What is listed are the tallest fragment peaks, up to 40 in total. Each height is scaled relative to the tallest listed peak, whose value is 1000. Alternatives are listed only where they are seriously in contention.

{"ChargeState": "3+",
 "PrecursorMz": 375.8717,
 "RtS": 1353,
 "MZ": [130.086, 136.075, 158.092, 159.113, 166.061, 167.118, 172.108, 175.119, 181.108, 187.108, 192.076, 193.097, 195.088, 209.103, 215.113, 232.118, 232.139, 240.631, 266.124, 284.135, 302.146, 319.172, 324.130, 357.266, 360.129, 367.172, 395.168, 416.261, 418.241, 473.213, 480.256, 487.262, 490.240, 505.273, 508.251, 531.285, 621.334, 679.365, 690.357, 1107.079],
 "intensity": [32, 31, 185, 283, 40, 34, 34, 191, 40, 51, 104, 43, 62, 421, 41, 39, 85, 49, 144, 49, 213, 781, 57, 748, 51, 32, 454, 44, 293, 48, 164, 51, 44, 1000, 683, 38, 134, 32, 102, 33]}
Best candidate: AHGELISVSGR
Assignment confidence: very strong
Alternative assignments: none found
Formula: C47H80N16O16
Calculated mass: 1124.5938 Da
Mass error: -0.5 ppm
Explained intensity: 79%
Cleavages seen: 9 of 10
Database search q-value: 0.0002
Species: Candidatus Thiodictyon
Observed mass: 1124.593 Da
Explained peaks:
158.092	y1-NH3
159.113	int SV-CO
175.119	y1
181.108	a2
187.108	int SV
195.088	int HG
209.103	b2
215.113	y2-NH3
232.139	y2
266.124	b3
302.146	y3-NH3
319.172	y3
324.130	int HGE
367.172	a4
395.168	b4
418.241	y4
480.256	a5
487.262	y5-H2O
490.240	b5-H2O
505.273	y5
508.251	b5
621.334	b6
690.357	b7-H2O

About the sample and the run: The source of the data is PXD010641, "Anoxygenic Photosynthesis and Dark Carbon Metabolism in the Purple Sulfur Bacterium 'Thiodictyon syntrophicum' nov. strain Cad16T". The sample derives from Candidatus Thiodictyon syntrophicum str. Cad16. Cell pellets lysed in sodium deoxycholate, sonicated, digested with iST kit; nanoLC C18 column, Q Exactive DDA, label-free quantification with MaxQuant. Recorded for this sample: strain: Cad16T; genome: GCA_002813775.1; material: cells from in situ dialysis bag culture; medium: autotrophic Pfennig's medium II; setting: Lake Cadagno chemocline, in situ. The peptides come from proteins digested with trypsin. Recorded with HCD fragmentation (instrument: Q Exactive).